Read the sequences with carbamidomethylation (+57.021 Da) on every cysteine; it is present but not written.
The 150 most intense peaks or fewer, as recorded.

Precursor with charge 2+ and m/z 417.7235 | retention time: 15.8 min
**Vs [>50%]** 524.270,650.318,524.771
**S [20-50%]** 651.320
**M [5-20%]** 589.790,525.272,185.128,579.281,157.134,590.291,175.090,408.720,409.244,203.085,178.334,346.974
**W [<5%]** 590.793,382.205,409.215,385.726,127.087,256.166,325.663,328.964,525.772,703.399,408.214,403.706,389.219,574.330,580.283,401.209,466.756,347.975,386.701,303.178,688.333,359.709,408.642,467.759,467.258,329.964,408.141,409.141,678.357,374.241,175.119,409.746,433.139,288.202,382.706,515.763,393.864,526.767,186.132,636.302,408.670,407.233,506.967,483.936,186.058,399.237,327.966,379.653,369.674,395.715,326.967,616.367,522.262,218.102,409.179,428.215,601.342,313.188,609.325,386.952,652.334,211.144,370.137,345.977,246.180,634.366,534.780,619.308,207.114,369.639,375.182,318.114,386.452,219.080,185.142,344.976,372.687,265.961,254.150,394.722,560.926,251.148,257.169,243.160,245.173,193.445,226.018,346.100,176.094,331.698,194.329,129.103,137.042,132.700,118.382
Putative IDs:
  ALAGDLM[Oxidation]K | probable, 95%
Formula: C35H63N9O12S
Precursor error: +0.9 ppm
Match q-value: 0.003
Protein match: Fumarate hydratase class II (fumC, P64172)
Location: 281-288
Organism: Staphylococcus aureus
Neutral mass: 833.432 Da
Order taken from the database: L6-M7
Peak identities:
ion	m/z
y1-H2O	129.103
a2	157.134
b2	185.128
b2+i	186.132
b3	256.166
b3+i	257.169
b4	313.188
y6^2	325.663
y7^2	382.205
y7^2+i	382.706
parent-CH4SO^2	385.726
y3-H2O	389.219
y3	407.233
parent-H2O^2	408.720
b5	428.215
y4	522.262
y5	579.281
y5+i	580.283
y6	650.318
y6+i	651.320
b7	688.333

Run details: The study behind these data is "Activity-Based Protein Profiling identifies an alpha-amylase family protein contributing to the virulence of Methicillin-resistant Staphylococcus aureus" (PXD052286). Source species: Staphylococcus aureus. Recorded for this sample: strain: USA300 JE2; material: cells; medium: tryptic soy agar with 100 mM MgCl2; time: 24 h growth; extract: streptavidin enrichment of probe-labelled proteins. Digestion was done with trypsin. Data were collected with CID fragmentation on LTQ Orbitrap.